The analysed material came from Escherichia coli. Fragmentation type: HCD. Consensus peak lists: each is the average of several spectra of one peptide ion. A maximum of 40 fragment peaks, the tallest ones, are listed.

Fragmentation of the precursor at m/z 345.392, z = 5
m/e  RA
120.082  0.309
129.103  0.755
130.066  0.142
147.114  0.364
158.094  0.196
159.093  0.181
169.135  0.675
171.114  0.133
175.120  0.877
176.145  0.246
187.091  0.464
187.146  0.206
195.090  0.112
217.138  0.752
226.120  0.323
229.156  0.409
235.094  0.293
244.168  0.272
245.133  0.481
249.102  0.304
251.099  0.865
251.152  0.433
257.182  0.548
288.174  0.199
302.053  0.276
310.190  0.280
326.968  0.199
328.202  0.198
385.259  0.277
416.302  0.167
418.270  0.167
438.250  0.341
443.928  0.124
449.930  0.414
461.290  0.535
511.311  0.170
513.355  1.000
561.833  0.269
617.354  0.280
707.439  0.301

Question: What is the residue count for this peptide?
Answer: A total of 14 residues.

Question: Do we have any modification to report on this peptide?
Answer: None to report.

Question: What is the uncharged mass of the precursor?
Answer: 1721.924 Da, which is the difference m/z − 1.00728 multiplied by 5.

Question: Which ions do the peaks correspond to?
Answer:
513.36	y4
129.10	y1-H2O
217.14	a2
257.18	y4^2+
245.13	b2
449.93	y11^3+
147.11	y1
707.44	y6
617.35	y10-NH3^2+
561.83	y9^2+
159.09	imm W
511.31	y8^2+
416.30	y3
418.27	y7^2+

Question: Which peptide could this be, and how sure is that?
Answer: IMMPQTWKGHPLRK
ID confidence: 99%

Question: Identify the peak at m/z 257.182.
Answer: That peak, m/z 257.182, is y4^2+: the last 4 residues (PLRK), charge 2+.